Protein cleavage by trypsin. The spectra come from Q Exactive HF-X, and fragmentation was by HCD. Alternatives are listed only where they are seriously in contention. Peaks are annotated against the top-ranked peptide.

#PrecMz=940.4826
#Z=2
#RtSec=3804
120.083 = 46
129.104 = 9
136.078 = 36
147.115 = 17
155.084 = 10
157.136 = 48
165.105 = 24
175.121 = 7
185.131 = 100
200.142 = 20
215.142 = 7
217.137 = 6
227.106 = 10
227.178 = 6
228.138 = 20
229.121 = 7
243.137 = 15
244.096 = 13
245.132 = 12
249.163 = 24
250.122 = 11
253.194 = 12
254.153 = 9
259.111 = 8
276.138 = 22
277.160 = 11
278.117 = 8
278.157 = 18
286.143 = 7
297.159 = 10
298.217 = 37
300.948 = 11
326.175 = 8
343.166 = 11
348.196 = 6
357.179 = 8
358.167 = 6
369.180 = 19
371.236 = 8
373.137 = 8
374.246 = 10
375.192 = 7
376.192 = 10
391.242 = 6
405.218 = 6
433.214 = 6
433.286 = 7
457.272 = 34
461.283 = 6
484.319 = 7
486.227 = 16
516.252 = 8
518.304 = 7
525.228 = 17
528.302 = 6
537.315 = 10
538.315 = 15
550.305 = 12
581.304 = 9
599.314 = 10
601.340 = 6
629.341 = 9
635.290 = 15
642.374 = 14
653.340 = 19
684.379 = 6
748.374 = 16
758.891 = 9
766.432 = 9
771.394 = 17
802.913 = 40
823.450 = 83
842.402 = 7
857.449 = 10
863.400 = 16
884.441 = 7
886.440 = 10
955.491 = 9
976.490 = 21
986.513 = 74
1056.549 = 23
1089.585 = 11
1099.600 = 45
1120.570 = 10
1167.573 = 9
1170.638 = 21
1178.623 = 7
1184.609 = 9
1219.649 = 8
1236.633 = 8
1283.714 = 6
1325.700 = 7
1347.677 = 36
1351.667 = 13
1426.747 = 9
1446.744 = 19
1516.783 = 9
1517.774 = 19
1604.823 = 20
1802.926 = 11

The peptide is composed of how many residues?
Residues: 17.

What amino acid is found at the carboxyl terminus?
The residue is lysine (K).

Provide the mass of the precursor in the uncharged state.
Computed: 1878.951 Da. Method: (m/z − 1.00728) × 2.

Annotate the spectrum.
| m/z | ion |
|---|---|
| 147.115 | y1 |
| 278.157 | y2 |
| 635.290 | y6 |
| 748.374 | y7 |
| 863.400 | y8 |
| 976.490 | y9 |
| 1089.585 | y10 |
| 1236.633 | y11 |
| 1351.667 | y12 |
| 1604.823 | y15 |
| 802.913 | y15^2+ |
| 276.138 | b2 |
| 129.104 | y1-H2O |
| 259.111 | b2-NH3 |
| 120.083 | imm(F) |

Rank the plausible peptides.
- FQPGVDFILDIGGQDMK - 99%

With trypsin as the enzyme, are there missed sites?
No missed sites.